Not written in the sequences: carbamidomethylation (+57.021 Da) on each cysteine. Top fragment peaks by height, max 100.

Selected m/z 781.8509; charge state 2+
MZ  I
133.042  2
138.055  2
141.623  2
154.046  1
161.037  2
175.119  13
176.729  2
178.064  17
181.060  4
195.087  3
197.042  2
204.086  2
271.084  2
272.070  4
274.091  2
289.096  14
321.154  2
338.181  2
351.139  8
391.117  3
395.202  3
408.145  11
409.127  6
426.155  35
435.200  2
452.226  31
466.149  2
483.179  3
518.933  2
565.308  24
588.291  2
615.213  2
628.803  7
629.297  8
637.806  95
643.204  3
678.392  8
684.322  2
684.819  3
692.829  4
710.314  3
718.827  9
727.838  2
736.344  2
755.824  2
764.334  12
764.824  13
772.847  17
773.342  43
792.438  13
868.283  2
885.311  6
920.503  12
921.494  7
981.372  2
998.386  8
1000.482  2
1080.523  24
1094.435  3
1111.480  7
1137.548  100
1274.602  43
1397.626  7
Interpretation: CQHGCQNIIGGYR
Est. probability: 50%
Other candidates: CQHGCQNILGGYR (50%)
The I/L forms fit the peaks equally well.
Fragment matches (best match): a1 at 133.042, y1 at 175.119, int(HG) at 195.087, b2-H2O at 271.084, b2-NH3 at 272.070, b2 at 289.096, y2-NH3 at 321.154, y2 at 338.181, y3 at 395.202, b3-H2O at 408.145, b3-NH3 at 409.127, b3 at 426.155, y4-NH3 at 435.200, y4 at 452.226, b4-NH3 at 466.149, b4 at 483.179, y5 at 565.308, a5 at 615.213, y11-NH3++ at 629.297, y11++ at 637.806, b5 at 643.204, y6 at 678.392, prec-H2O++ at 772.847, prec-NH3++ at 773.342, y7 at 792.438, b7-NH3 at 868.283, b7 at 885.311, y8 at 920.503, b8-NH3 at 981.372, b8 at 998.386, y9 at 1080.523, b9-NH3 at 1094.435, b9 at 1111.480, y10 at 1137.548, y11 at 1274.602

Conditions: Organism: Homo sapiens. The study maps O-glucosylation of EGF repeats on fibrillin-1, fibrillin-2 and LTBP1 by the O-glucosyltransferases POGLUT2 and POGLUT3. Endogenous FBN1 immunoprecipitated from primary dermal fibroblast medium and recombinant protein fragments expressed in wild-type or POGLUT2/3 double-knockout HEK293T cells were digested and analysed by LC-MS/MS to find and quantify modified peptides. Sample conditions: strain: HEK293T; material: recombinant protein purified from conditioned medium; genotype: wild type; protein: FBN2 C-terminal fragment. Digestion was done with trypsin. Fragmentation was carried out by HCD, with Q Exactive as the instrument.